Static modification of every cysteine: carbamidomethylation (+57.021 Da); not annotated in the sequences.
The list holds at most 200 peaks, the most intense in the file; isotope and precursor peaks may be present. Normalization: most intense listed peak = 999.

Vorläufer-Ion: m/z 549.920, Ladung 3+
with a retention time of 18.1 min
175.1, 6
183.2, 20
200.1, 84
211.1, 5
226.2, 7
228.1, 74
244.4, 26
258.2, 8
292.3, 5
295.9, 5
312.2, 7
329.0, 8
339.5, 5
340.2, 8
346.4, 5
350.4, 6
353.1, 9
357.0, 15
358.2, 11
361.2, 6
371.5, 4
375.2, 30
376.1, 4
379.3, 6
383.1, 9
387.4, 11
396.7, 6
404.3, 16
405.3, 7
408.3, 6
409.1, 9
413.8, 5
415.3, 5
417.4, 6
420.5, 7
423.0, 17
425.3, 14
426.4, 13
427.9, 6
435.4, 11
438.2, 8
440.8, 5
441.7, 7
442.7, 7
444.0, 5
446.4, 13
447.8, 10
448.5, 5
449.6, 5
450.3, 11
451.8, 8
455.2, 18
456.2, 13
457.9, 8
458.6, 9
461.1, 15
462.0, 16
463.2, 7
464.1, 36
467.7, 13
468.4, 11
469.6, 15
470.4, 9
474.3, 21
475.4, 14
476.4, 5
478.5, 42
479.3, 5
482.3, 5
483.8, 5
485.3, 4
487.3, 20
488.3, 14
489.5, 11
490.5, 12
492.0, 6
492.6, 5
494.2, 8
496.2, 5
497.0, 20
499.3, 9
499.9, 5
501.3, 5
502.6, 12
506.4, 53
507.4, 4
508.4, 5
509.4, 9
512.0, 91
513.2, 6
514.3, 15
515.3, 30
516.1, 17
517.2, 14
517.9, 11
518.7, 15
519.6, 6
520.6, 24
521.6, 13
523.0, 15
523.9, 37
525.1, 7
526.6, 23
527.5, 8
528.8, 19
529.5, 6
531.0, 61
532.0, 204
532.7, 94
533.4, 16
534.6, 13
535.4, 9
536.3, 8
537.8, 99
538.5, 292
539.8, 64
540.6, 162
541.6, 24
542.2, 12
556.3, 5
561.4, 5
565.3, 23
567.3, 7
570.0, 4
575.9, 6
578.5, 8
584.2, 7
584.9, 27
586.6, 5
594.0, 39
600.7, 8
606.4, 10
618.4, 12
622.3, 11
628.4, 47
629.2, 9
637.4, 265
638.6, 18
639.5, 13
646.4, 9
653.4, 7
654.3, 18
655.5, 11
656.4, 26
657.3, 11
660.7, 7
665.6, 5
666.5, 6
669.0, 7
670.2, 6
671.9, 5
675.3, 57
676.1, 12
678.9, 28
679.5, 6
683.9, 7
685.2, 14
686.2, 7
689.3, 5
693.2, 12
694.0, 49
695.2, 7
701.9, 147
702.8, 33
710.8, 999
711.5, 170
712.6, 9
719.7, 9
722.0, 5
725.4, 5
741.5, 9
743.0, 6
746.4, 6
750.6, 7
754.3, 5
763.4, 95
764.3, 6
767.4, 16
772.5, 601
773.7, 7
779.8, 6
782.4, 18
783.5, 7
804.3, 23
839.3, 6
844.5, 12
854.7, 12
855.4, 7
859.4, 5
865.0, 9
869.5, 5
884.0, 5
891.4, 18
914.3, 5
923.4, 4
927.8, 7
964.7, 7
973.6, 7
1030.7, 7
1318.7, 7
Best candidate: NLM(ox)SGHTSEGCTLPK
Estimated confidence: 0.99
Explained intensity: 36% | Cleavages seen: 9 of 14 | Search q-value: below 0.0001 | Order taken from the database: T7-S8, G10-L13, P14-K15
Explained peaks: a2 200.1, b2 228.1, y2 244.4, b3 375.2, b3 13C 376.1, y13+++ 474.3, b9++ 487.3, y9++ 497.0, y14+++ 512.0, y10++ 565.3, y11-H2O++ 584.9, y11++ 594.0, y12++ or b12-H2O++ 637.4, b6 656.4, b6 13C 657.3, y6 675.3, y6 13C 676.1, b13-H2O++ 694.0, y13-H2O++ 701.9, y13++ 710.8, y7 804.3

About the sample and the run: Taxon: Verticillium longisporum. Experimental condition: strain: Vl43; material: culture supernatant (exoproteome); medium: simulated xylem medium; time: 4 days in test medium after 4 days pre-culture. Proteins were digested with trypsin. Fragment spectra were generated by CID and measured on LTQ Orbitrap Velos. Fragment tolerance: 0.5 m/z.